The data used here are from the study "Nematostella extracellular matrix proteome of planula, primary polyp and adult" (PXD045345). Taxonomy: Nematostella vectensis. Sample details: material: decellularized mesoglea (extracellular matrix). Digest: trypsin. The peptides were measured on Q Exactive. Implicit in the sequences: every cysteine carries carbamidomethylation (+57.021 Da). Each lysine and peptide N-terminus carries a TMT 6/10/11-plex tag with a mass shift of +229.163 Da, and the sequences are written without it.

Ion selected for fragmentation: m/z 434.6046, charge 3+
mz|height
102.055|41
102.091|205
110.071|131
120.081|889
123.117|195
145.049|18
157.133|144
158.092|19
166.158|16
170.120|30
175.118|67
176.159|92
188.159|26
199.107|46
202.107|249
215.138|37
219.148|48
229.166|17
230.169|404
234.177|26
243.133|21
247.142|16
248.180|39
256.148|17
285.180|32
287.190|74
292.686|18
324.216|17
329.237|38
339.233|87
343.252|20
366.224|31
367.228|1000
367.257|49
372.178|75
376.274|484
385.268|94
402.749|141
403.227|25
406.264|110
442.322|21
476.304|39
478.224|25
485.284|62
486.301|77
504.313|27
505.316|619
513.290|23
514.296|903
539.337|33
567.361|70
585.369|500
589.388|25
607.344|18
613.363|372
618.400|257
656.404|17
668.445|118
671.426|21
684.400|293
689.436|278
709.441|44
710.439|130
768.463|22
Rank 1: HFVALEK
Estimated probability: 99%
Molecular formula: C56[13C]8H102N12[15N]2O14; Calculated monoisotopic mass: 1300.7909 Da; Backbone bonds with an ion: 6 of 6
Annotated peaks: 367.228 b1 | 514.296 b2 | 120.081 F immonium | 505.316 y2 | 585.369 a3 | 376.274 y1 | 230.169 intact tag | 613.363 b3 | 684.400 b4 | 689.436 y4 | 618.400 y3 | 110.071 H immonium | 339.233 a1 | 486.301 a2 | 219.148 internal-FV-CO | 102.055 E immonium | 215.138 internal-LE-CO | 243.133 internal-LE | 671.426 y4-H2O | 656.404 a4 | 247.142 internal-FV